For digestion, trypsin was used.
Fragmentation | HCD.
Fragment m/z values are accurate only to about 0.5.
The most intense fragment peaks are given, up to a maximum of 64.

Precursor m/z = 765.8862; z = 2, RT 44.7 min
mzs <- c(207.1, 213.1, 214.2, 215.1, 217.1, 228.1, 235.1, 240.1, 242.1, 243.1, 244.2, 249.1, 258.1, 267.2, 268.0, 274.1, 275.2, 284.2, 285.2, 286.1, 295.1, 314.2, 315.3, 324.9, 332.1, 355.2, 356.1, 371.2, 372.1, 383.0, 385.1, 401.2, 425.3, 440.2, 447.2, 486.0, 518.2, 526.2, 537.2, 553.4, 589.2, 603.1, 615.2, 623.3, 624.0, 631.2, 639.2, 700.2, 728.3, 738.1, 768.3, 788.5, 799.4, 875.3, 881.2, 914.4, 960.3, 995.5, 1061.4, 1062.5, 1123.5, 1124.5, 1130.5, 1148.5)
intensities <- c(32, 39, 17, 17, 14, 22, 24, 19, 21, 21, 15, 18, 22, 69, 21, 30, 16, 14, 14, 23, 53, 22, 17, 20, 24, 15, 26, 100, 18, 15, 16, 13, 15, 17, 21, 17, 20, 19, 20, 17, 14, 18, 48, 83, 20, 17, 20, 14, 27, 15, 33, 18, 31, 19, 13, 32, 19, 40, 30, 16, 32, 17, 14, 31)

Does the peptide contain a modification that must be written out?
No, there is none to report.

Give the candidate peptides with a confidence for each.
MYIQNLELTSYR (near certain, 99%)

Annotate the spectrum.
a2 (267.2) | b2 (295.1) | y8 (995.5) | y6 (768.3) | y9 (1123.5) | b4-H2O (518.2) | y5 (639.2) | y4 (526.2) | b7-NH3 (875.3) | y9 isotope (1124.5) | y3 (425.3)

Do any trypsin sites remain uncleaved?
There are none.

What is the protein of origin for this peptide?
DNA replication and repair protein RecF (recF, P05651), residues 1 to 12.